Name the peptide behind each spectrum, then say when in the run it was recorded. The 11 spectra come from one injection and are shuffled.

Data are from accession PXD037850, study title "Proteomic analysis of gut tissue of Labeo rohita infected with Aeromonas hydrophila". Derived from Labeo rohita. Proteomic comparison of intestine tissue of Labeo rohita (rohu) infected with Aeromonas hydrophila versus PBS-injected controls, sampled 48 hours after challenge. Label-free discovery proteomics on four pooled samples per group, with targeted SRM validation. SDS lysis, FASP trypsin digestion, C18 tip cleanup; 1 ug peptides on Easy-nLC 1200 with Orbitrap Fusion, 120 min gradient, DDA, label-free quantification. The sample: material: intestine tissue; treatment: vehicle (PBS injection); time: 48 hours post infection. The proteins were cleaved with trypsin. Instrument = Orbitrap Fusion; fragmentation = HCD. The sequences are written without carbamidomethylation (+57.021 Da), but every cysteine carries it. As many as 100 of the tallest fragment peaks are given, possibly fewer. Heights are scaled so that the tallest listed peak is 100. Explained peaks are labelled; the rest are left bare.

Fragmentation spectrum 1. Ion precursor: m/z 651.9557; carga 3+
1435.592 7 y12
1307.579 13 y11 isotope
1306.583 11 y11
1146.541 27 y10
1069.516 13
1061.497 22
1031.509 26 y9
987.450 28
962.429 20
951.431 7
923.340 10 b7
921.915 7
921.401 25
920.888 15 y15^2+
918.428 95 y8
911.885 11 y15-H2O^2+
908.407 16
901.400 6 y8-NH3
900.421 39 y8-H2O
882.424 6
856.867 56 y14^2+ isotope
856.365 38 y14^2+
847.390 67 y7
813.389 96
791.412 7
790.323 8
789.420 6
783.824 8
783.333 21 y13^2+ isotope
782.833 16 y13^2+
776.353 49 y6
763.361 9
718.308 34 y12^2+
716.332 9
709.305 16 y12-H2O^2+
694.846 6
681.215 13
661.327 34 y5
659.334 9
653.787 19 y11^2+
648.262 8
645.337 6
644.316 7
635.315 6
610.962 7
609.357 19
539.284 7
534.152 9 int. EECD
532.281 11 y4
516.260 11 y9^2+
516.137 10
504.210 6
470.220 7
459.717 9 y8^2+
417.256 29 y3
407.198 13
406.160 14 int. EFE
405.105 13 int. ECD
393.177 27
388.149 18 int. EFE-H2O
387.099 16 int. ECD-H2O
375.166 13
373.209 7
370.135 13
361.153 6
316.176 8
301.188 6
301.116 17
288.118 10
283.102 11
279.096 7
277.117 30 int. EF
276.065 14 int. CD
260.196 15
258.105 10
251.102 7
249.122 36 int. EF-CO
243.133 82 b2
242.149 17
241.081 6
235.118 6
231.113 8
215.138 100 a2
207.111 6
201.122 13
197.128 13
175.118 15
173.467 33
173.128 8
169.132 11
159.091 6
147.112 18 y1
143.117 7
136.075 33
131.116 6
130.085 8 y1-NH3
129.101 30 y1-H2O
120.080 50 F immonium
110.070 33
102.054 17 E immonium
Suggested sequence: IEFEECDIAADEDNRK, 99%
Elution time: 51.6 minutes

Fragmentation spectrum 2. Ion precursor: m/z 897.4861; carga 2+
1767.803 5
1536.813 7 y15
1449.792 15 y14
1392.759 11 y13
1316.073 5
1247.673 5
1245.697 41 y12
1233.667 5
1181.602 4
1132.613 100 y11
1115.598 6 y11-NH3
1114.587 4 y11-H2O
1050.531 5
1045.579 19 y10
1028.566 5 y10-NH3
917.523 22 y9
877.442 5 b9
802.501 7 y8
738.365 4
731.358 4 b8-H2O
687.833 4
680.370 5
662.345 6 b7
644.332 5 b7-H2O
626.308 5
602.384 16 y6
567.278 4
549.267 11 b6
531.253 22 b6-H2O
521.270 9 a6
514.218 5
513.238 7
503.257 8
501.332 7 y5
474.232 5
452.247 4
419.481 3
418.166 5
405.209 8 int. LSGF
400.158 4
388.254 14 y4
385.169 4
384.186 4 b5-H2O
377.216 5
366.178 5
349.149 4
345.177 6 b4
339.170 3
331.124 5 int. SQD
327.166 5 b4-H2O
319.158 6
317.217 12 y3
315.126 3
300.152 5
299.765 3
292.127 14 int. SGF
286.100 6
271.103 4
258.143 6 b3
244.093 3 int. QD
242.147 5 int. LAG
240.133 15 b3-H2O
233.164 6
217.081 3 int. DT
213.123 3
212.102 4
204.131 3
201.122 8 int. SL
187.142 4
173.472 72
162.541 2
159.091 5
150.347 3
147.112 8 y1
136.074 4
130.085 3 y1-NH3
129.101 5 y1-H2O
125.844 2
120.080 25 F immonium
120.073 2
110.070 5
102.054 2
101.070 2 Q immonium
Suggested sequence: GSLSGFISQDTVTLAGLK, 99%
Elution time: 86.6 minutes

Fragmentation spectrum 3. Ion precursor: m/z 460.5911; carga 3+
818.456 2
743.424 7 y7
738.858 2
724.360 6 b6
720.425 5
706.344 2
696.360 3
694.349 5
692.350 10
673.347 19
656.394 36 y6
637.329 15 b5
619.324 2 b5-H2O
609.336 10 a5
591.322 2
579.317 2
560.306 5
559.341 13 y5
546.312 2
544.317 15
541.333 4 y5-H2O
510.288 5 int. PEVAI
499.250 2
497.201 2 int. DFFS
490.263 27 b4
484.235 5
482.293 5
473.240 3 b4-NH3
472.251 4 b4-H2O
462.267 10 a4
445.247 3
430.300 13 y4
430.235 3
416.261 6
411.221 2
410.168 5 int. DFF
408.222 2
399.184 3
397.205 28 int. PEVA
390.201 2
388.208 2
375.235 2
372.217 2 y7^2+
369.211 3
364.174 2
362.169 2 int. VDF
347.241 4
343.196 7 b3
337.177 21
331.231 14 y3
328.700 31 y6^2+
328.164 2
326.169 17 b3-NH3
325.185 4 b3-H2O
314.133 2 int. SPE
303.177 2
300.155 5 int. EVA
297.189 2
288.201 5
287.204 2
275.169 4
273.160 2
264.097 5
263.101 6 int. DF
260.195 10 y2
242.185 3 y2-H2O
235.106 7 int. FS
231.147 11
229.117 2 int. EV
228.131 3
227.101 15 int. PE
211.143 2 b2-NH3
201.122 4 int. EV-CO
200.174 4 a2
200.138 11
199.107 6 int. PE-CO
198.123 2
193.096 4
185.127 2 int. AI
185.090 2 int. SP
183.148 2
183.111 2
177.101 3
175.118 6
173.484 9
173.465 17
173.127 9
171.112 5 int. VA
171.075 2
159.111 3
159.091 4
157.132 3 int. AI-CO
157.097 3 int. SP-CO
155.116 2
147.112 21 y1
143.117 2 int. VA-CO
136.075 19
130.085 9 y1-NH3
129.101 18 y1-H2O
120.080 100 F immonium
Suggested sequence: KVDFFSPEVAIK, 99%
Elution time: 64.1 minutes

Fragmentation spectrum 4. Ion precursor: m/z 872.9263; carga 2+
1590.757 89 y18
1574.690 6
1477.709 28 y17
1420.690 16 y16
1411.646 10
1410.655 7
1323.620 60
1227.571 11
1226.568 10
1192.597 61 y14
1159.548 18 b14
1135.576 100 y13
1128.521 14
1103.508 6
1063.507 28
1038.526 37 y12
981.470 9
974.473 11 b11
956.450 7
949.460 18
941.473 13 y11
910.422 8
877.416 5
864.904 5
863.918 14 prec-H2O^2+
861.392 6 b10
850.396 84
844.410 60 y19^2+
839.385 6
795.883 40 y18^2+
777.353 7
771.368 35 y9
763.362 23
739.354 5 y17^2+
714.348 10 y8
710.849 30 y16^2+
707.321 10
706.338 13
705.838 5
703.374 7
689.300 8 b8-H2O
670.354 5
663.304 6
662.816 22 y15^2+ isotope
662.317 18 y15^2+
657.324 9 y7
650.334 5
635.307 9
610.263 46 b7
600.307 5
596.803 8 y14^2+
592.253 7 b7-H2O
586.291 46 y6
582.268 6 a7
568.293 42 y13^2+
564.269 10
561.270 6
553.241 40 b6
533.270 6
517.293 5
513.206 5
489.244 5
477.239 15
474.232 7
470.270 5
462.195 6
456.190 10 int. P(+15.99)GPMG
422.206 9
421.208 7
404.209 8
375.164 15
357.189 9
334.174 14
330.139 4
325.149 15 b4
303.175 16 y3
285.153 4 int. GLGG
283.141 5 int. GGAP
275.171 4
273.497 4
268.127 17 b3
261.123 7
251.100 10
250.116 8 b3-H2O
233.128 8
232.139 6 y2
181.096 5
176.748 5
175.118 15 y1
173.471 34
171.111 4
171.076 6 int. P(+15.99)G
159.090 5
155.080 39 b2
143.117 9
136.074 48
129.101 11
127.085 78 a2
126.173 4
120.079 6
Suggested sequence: GPP(+15.99)GPMGPPGLGGAPGEAGR, 99%
Apparently also in the isolation window: GLYSPYNVSGAASASGSR (2+), giving 171.11 b2, 334.17 b3, 421.21 b4, 477.24 y5, 564.27 y6, 635.31 y7, 706.34 y8, 763.36 y9, 850.40 y10, 949.46 y11, 1063.51 y12, 1226.57 y13, 1323.62 y14, 1410.66 y15
Elution time: 54.3 minutes

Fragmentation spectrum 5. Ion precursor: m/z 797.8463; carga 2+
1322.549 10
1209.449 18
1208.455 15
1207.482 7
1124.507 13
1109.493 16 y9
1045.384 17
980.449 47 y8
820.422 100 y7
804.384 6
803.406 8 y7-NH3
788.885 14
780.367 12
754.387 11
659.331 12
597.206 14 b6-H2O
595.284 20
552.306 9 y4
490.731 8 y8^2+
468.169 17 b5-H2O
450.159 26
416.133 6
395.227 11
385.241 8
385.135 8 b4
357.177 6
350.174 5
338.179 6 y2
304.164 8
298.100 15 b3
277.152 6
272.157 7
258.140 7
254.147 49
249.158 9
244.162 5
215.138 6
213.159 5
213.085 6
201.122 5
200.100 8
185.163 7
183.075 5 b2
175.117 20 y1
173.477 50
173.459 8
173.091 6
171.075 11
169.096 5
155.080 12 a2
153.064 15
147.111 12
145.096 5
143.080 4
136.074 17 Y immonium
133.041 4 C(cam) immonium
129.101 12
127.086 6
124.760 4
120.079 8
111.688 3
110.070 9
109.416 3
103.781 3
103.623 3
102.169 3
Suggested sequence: (-17.03)-QADSTECPGNTLYR, 99%
Elution time: 56.0 minutes

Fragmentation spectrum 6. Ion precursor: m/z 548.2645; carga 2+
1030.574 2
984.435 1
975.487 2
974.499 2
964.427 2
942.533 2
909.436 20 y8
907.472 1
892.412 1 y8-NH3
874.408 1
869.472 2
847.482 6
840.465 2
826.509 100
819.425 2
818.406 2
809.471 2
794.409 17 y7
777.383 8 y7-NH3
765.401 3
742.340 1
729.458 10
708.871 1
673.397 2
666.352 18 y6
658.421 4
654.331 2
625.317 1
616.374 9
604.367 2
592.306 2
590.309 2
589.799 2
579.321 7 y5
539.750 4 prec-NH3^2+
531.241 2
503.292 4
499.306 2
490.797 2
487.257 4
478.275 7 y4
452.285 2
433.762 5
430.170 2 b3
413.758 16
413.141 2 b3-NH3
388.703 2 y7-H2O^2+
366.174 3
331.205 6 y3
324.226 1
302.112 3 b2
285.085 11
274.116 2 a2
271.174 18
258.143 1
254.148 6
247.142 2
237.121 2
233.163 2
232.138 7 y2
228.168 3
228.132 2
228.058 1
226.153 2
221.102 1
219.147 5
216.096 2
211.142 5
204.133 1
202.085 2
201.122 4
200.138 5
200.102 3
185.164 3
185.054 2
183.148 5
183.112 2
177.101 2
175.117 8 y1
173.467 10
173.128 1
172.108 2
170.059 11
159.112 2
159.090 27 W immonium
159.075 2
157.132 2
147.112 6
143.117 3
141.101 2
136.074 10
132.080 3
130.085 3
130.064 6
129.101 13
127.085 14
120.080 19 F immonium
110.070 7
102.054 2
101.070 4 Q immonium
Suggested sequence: WDQSTFVGR, 99%
Elution time: 53.8 minutes

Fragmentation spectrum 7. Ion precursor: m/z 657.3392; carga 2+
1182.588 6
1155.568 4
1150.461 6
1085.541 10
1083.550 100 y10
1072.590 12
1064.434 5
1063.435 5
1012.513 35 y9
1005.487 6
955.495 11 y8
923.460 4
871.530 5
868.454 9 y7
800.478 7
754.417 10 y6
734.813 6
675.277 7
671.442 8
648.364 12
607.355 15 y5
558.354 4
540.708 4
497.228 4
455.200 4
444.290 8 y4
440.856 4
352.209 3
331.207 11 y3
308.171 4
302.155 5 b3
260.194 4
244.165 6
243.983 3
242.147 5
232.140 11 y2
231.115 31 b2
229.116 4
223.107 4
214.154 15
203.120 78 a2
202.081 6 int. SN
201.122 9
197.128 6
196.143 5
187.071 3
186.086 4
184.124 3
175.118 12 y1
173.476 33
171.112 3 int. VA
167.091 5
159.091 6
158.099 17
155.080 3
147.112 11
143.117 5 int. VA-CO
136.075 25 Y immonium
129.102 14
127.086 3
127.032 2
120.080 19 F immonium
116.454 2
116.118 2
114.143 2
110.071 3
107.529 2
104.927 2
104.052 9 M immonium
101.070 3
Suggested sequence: MVAGSNFYIVGR, 99%
Apparently also in the isolation window: QLSNAELGQLIK (2+), giving 147.11 y1, 242.15 b2, 260.19 y2, 558.35 y5, 671.44 y6, 800.48 y7, 1072.59 y10
Elution time: 64.0 minutes

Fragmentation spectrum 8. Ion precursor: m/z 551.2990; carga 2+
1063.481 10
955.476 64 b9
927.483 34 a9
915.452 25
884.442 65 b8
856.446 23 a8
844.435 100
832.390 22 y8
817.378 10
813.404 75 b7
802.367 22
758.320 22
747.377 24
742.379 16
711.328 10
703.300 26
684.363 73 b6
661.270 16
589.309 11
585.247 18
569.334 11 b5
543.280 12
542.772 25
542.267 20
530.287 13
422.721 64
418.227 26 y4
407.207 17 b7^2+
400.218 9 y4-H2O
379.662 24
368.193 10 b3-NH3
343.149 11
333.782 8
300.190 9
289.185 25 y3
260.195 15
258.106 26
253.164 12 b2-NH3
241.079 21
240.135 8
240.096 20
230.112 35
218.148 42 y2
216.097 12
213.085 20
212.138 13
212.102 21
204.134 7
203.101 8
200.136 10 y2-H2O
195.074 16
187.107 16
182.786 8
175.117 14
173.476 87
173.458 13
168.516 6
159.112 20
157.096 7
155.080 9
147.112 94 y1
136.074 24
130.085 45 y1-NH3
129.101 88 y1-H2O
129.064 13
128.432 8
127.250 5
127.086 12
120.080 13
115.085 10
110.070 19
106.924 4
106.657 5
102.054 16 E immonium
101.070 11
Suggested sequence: LRDLADEAAK, 99%
Elution time: 27.8 minutes

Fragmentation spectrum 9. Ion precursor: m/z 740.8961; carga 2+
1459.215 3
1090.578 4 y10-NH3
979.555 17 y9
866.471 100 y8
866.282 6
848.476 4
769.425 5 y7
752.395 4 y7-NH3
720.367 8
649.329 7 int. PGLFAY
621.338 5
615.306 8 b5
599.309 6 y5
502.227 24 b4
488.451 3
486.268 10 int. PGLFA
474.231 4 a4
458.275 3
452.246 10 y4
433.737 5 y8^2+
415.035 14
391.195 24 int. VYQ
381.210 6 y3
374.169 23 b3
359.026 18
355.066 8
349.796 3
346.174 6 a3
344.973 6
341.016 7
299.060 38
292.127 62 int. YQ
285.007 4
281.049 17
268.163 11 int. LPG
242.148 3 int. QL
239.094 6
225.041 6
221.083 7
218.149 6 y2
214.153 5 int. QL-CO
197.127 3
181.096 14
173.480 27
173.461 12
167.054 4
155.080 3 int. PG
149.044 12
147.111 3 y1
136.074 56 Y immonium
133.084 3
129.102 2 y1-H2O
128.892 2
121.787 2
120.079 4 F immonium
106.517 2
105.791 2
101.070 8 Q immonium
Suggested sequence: (-17.03)-QVYQLPGLFAYAK, 99%
Elution time: 99.7 minutes

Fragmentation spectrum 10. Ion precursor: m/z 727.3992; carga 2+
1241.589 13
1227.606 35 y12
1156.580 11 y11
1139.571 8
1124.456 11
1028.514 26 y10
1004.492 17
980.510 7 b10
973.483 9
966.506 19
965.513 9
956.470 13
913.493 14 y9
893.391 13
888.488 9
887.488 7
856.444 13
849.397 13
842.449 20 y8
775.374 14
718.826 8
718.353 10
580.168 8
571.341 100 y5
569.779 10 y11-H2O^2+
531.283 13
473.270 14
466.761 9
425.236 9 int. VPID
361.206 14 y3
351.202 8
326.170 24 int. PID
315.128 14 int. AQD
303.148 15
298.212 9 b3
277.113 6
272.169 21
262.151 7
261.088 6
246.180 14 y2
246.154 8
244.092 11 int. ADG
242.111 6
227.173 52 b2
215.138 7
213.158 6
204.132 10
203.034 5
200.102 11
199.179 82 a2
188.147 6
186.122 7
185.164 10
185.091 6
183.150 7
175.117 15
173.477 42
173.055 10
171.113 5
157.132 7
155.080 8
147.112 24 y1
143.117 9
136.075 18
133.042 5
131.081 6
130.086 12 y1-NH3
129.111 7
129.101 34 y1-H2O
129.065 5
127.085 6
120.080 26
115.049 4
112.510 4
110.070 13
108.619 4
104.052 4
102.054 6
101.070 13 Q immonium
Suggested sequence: IIAQDADGVPIDVK, 99%
Elution time: 59.5 minutes

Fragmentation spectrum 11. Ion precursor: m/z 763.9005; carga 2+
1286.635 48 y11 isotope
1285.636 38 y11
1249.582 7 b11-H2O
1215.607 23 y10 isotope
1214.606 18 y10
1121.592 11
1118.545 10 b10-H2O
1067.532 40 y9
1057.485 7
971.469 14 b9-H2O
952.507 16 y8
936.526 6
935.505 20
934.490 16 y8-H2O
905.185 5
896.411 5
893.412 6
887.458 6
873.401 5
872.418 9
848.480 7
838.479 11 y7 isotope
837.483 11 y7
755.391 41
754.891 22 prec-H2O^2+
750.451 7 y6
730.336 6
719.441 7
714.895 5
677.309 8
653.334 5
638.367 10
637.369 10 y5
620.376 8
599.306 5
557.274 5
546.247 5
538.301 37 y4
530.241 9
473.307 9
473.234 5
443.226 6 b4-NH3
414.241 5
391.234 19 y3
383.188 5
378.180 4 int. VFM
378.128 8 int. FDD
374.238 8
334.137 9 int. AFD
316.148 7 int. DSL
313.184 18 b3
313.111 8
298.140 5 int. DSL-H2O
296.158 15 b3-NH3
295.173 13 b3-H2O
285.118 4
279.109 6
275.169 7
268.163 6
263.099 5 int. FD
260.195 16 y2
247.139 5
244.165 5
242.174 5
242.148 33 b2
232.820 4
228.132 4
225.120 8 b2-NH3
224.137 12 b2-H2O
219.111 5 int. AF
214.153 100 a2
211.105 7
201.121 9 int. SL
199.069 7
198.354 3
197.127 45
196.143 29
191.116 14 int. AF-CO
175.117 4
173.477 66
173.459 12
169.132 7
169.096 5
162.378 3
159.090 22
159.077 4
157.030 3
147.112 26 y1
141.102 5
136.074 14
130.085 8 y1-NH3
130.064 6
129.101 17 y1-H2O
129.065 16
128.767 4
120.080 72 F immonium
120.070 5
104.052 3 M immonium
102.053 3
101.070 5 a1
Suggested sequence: QIAFDDSLVFMLK, 99%
Elution time: 96.2 minutes